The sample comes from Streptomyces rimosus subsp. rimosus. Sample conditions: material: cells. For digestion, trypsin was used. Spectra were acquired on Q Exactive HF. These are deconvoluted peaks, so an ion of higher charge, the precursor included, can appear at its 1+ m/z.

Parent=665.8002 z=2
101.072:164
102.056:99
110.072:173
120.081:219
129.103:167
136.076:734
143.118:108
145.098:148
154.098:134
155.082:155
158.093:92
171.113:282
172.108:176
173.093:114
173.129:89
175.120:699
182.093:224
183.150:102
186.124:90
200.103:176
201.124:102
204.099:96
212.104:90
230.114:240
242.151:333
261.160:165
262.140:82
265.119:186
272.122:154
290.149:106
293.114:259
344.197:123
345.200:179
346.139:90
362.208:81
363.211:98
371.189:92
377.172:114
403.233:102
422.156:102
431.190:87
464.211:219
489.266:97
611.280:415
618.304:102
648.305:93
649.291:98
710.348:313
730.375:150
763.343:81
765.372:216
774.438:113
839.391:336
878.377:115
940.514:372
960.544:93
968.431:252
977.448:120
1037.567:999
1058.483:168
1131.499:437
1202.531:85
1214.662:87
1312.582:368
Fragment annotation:
mz,ion
175.120,y1+ +R
290.149,y2+ +D
464.211,y4+ +SS
611.280,y5+ +F
710.348,y6+ +V
839.391,y7+ +E
968.431,y8+ +E
1131.499,y9+ +Y
1202.531,y10+ +A
200.103,b2+ +QA
158.093,y1-NH3+
182.093,b2-H2O+
346.139,b3-NH3+
101.072,a1+
172.108,a2+
422.156,YEE internal
102.056,Imm-E
120.081,Imm-F
136.076,Imm-Y
Hits:
- QAYEEVFSSDR (confident, 99%)
PTMs: none
Theoretical neutral mass: 1329.5837 Da
Error: +1.6 ppm
Bond coverage: 9 of 10
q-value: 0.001
Source protein: Transaldolase (tal2, A0ABY3ZE15)
Residues: 240-250
Species: Streptomyces rimosus
Cleavage: one end was not made by the enzyme
Residues whose order the peaks leave open: none